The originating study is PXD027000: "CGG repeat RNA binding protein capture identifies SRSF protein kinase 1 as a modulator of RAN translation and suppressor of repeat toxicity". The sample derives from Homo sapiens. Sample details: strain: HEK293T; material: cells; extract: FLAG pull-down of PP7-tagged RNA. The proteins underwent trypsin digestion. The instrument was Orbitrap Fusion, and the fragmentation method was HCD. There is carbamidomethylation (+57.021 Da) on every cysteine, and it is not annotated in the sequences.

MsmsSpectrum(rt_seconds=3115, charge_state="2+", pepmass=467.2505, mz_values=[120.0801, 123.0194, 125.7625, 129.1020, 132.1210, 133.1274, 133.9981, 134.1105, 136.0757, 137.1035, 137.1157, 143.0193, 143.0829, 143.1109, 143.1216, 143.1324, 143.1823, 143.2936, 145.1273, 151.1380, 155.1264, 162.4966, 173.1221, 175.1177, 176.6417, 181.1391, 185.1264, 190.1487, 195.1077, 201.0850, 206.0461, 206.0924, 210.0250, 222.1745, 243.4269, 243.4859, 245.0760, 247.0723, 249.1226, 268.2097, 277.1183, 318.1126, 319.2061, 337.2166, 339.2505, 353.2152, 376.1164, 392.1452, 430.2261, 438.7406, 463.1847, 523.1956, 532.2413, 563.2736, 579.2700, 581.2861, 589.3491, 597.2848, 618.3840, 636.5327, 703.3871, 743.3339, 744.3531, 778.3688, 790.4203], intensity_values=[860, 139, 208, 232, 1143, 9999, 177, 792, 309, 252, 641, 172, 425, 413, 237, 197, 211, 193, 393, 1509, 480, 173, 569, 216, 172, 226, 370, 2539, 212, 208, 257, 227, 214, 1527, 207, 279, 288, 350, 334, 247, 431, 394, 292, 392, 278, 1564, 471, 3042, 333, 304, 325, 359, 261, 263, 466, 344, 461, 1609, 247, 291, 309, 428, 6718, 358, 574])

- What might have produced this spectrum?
  GK[Label:2H(4)]FEDMAK[Label:2H(4)]
Certainty: very strong, 99%
Lower-ranked matches: none

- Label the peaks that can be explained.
  - 133.1274: y1-H2O
- 744.3531: y6
- 392.1452: FED internal
- 190.1487: b2
- 597.2848: y5
- 353.2152: y3
- 222.1745: y2
- 151.1380: y1
- 120.0801: imm(F)
- 134.1105: y1-NH3
- 173.1221: b2-NH3
- 376.1164: EDM internal
- 579.2700: y5-H2O
- 277.1183: FE internal
- 318.1126: DMA internal
- 337.2166: b3
- 247.0723: DM internal
- 581.2861: b5
- 249.1226: FE-CO internal
- 430.2261: y7-NH3(2+)
- 438.7406: y7(2+)
- 319.2061: b3-H2O
- 245.0760: ED internal
- 563.2736: b5-H2O